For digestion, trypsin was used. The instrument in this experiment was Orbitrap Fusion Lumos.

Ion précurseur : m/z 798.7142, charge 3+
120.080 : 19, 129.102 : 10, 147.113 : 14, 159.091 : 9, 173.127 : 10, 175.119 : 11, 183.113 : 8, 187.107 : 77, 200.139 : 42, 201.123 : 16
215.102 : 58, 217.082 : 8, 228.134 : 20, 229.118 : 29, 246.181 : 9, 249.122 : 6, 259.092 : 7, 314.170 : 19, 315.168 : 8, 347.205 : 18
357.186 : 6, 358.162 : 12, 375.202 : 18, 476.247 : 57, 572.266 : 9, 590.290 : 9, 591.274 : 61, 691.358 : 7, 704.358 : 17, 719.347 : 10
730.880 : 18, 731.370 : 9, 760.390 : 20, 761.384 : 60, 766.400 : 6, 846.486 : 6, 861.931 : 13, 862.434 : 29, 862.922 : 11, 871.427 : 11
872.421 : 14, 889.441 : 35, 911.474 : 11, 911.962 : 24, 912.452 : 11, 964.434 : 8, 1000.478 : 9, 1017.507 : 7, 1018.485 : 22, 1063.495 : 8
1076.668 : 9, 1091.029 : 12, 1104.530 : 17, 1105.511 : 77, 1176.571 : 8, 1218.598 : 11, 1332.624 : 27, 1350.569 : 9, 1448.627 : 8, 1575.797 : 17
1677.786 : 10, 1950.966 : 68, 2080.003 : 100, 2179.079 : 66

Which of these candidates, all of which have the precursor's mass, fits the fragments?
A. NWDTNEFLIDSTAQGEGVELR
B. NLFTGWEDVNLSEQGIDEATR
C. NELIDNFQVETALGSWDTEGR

Result: B, NLFTGWEDVNLSEQGIDEATR. Looking at matched b and y ions, we get 1 for A, 14 for B and 1 for C.

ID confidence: secure
What each peak is: {"120.08": "imm. F", "159.09": "imm. W", "173.13": "int(LS-CO)", "175.12": "y(1)", "183.11": "int(LS-H2O)", "187.11": "int(DV-CO)", "200.14": "a(2)", "201.12": "int(LS)", "215.10": "int(DV)", "217.08": "int(SE)", "228.13": "b(2)", "229.12": "int(ID)", "249.12": "int(FT)", "315.17": "int(NLS)", "347.21": "y(3)", "357.19": "b(3)-H2O", "358.16": "int(IDE)", "375.20": "b(3)", "476.25": "b(4)", "591.27": "y(5)", "691.36": "a(6)", "704.36": "y(6)", "719.35": "b(6)", "761.38": "y(7)", "871.43": "y(8)-H2O", "872.42": "y(8)-NH3", "889.44": "y(8)", "1000.48": "y(9)-H2O", "1018.49": "y(9)", "1105.51": "y(10)", "1218.60": "y(11)", "1332.62": "y(12)"}